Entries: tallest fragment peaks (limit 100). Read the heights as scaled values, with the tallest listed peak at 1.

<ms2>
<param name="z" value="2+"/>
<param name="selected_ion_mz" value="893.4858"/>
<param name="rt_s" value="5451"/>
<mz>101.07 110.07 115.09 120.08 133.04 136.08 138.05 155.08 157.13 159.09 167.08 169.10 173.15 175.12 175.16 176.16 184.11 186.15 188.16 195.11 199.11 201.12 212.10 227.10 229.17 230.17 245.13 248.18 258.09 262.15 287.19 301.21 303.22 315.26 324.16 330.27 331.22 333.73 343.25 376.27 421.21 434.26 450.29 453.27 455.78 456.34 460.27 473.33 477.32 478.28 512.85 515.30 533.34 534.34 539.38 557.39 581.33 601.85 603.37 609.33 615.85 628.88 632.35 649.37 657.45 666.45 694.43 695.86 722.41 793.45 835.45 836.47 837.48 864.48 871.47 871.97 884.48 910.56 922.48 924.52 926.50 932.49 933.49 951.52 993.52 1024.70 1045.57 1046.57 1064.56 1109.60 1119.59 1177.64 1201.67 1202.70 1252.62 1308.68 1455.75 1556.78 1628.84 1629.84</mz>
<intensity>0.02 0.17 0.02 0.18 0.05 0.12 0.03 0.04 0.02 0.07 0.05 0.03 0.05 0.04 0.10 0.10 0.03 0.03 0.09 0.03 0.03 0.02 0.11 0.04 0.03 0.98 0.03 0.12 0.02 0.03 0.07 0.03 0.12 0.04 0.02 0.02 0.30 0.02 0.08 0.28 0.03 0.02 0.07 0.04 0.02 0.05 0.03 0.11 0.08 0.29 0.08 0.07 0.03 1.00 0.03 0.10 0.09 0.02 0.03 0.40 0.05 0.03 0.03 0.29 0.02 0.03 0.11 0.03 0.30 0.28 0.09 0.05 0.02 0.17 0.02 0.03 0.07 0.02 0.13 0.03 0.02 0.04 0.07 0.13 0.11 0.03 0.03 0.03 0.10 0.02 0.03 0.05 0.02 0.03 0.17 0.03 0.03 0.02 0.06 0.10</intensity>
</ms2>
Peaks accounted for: y1+ +K[TMT6plex] = 376.27, y2+ +T = 477.32, y3+ +G = 534.34, y4+ +N[Deamidated] = 649.37, y5+ +W = 835.45, y6+ +S = 922.48, y7+ +A = 993.52, y8+ +A = 1064.56, y9+ +L = 1177.64, y10+ +M = 1308.68, y11+ +F = 1455.75, b1+ +[TMT6plex]-T = 331.22, b2+ +F = 478.28, b3+ +M = 609.33, b4+ +L = 722.41, b5+ +A = 793.45, b6+ +A = 864.48, b7+ +S = 951.52, b9+ +WN[Deamidated] = 1252.62, y4-NH3+ = 632.35, b2-H2O+ = 460.27, b8-H2O+ = 1119.59, a1+ = 303.22, a2+ = 450.29, a3+ = 581.33, prec-H2O++ = 884.48, internal ML = 245.13, immonium F = 120.08, immonium W = 159.09, intact tag = 230.17
Peptide call: [TMT6plex]-TFMLAASWN[Deamidated]GTK[TMT6plex] (0.99)
Chemical formula: C76[13C]8H130N16[15N]2O22S
Mass error: +1.9 ppm
Backbone bonds with an ion: 11 of 11
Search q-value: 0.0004
Precursor neutral mass: 1784.957 Da

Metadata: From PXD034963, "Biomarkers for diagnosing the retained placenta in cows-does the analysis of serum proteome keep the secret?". The sample originates from Bos taurus. The sample: material: serum; time: 12-24 h after calving; mixed groups: retained placenta and physiologic puerperium samples plus pooled internal standard. Proteins were subjected to digestion with trypsin. MS used: Q Exactive.